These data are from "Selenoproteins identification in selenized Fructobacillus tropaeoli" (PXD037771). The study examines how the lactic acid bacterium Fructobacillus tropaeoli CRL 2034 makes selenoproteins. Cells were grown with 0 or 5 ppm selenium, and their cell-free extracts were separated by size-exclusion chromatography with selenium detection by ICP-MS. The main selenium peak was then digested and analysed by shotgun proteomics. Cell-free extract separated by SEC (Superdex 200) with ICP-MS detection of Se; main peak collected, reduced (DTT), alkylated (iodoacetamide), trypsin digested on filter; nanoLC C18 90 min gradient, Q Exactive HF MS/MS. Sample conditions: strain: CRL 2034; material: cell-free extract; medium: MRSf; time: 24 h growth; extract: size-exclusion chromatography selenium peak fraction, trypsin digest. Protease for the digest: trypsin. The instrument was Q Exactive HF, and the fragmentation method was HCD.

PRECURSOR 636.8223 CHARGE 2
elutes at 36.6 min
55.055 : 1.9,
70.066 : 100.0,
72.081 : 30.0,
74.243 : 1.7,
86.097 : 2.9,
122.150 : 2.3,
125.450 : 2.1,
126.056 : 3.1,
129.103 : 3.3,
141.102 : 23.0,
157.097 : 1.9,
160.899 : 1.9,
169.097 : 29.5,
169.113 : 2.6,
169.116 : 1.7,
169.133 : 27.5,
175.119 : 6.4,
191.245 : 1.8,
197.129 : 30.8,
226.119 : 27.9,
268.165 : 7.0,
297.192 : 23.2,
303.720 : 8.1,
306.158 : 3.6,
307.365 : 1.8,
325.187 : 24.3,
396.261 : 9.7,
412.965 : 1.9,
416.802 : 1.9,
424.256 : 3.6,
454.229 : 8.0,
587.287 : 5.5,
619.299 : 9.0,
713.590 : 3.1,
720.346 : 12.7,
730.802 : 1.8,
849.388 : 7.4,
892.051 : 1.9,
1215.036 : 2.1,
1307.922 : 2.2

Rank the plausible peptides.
{"VPAGVETGQQMR": "99%"}

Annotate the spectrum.
imm P at 70.066, imm V at 72.081, internal GV-CO at 129.103, internal PA-CO at 141.102, internal GV at 157.097, internal PA at 169.097, a2 at 169.133, y1 at 175.119, b2 at 197.129, internal PAG at 226.119, b3 at 268.165, a4 at 297.192, y2 at 306.158, b4 at 325.187, a5 at 396.261, b5 at 424.256, internal PAGVE at 454.229, y11++ at 587.287, y5 at 619.299, y6 at 720.346, y7 at 849.388

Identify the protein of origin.
DnaJ-like molecular chaperone (FTRO_0011300, A0A3F3GYD3), residues 157 to 168 (not unique: other genes encoding it, 1).

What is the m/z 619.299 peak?
The ion observed at m/z 619.299 is y5. It represents the last 5 residues (GQQMR), charge 1+.